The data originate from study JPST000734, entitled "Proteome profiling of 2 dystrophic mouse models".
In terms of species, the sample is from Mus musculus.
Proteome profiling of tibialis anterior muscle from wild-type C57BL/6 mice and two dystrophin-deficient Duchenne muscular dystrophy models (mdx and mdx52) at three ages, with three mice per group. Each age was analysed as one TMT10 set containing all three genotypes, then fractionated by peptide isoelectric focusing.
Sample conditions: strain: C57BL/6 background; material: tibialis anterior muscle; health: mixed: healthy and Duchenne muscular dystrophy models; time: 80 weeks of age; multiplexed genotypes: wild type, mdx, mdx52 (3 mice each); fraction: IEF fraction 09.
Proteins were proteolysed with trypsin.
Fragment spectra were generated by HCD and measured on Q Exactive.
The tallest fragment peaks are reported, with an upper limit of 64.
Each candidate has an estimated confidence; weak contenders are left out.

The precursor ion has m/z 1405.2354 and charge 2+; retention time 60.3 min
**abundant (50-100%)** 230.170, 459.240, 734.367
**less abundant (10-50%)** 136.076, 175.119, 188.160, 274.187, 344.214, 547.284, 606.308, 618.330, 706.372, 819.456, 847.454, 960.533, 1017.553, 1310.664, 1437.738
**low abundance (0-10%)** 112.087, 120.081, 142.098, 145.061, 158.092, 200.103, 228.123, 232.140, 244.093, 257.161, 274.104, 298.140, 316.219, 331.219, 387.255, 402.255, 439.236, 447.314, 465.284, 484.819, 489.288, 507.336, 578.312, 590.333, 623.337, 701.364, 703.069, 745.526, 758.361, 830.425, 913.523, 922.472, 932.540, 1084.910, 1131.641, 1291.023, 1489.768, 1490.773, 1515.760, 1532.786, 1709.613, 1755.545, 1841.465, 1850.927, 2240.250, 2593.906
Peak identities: 175.119 = y1 +R; 274.187 = y2 +V; 547.284 = y5 +SGE; 344.214 = b1 +[+229.1629]-N; 459.240 = b2 +D; 606.308 = b3 +F; 734.367 = b4 +Q; 847.454 = b5 +L; 960.533 = b6 +I; 1017.553 = b7 +G; 158.092 = y1-NH3; 257.161 = y2-NH3; 830.425 = b5-NH3; 316.219 = a1; 578.312 = a3; 706.372 = a4; 819.456 = a5; 932.540 = a6; 145.061 = internal SG; 244.093 = internal QD; 274.104 = internal SGE; 112.087 = imm R-NH3; 120.081 = imm F; 136.076 = imm Y; 230.170 = cleaved tag
Ranking:
#1 [+229.1629]-NDFQLIGIQDGYLSLLQDSGEVR - good, 90%
PTMs: a TMT 6/10/11-plex tag on the N-terminus; Monoisotopic mass: 2808.4497 Da; Cleavages seen: 10 of 22; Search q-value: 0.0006; Protein match: Eukaryotic translation initiation factor 5A-1 (Eif5a, P63242); Position in protein: 87-109; Taxon: Mus musculus; Observed mass: 2808.456 Da; Order not fixed by the main ion series: I8-D18, S19-E21